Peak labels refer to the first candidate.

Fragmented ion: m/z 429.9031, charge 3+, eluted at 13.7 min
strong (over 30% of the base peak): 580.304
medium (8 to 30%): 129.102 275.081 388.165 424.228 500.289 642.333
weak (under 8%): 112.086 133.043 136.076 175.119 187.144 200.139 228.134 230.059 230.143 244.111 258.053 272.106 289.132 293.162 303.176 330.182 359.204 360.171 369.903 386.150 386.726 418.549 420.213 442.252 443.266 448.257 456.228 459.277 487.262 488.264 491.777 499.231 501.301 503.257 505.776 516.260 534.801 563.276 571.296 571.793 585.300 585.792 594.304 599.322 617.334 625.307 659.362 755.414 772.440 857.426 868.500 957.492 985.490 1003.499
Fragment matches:
175.119 → y(1) +R
303.176 → y(2) +Q
459.277 → y(3) +R
230.143 → y(3)^2
659.362 → y(5) +AE
330.182 → y(5)^2
772.440 → y(6) +I
386.726 → y(6)^2
443.266 → y(7)^2 +L
500.289 → y(8)^2 +N
580.304 → y(9)^2 +C(+57.02)
289.132 → b(2) +KC(+57.02)
516.260 → b(4) +NL
442.252 → y(3)-NH3
571.296 → y(4)-NH3
642.333 → y(5)-NH3
755.414 → y(6)-NH3
868.500 → y(7)-NH3
491.777 → y(8)-NH3^2
571.793 → y(9)-NH3^2
272.106 → b(2)-NH3
386.150 → b(3)-NH3
499.231 → b(4)-NH3
488.264 → a(4)
424.228 → p-NH3^3
200.139 → internal-NL-CO
228.134 → internal-NL
275.081 → internal-C(+57.02)N
388.165 → internal-C(+57.02)NL
112.086 → immonium R-NH3
133.043 → immonium C(cam)
Possible sequences:
* KC(+57.02)NLIAERQR: 0.99
Mods: carbamidomethylation on C2
Molecular formula: C52H94N20O16S
Share of listed intensity explained: 80%
Neutral mass: 1286.687 Da

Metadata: Sample conditions: run type: standard. The spectra were recorded with HCD fragmentation. These are synthetic peptides, not a digest.